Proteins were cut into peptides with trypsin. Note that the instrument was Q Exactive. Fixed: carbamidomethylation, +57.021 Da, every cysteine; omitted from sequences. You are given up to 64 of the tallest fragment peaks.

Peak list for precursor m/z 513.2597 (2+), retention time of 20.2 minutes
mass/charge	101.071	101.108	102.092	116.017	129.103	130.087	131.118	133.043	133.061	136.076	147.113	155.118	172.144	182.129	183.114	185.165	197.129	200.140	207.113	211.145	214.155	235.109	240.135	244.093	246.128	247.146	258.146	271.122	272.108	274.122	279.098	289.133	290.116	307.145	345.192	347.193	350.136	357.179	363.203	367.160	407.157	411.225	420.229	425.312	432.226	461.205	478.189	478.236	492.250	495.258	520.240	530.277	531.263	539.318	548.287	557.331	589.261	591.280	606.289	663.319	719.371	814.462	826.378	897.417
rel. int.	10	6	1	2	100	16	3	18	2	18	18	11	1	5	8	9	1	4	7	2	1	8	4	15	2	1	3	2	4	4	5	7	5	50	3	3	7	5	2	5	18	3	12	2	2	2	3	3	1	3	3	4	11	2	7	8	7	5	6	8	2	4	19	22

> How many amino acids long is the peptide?
The peptide is 8 residues long.

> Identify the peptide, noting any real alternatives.
  KAYDQLCK, 99%

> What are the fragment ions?
101.071 [Imm-Q], 101.108 [a1], 129.103 [y1-H2O], 130.087 [y1-NH3], 133.043 [Imm-C(cam)], 136.076 [Imm-Y], 147.113 [y1], 172.144 [a2], 182.129 [b2-H2O], 183.114 [b2-NH3], 200.140 [b2], 207.113 [internal AY-CO], 235.109 [internal AY], 244.093 [internal DQ], 246.128 [internal LC-CO], 274.122 [internal LC], 279.098 [internal YD], 289.133 [y2-H2O], 290.116 [y2-NH3], 307.145 [y2], 345.192 [b3-H2O], 350.136 [internal AYD], 357.179 [internal DQL], 363.203 [b3], 407.157 [internal YDQ], 420.229 [y3], 461.205 [b4-NH3], 478.236 [b4], 520.240 [internal YDQL], 530.277 [y4-H2O], 531.263 [y4-NH3], 548.287 [y4], 589.261 [b5-NH3], 606.289 [b5], 663.319 [y5], 719.371 [b6], 826.378 [y6], 897.417 [y7]

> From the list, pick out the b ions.
b2, b3, b4, b5 and b6.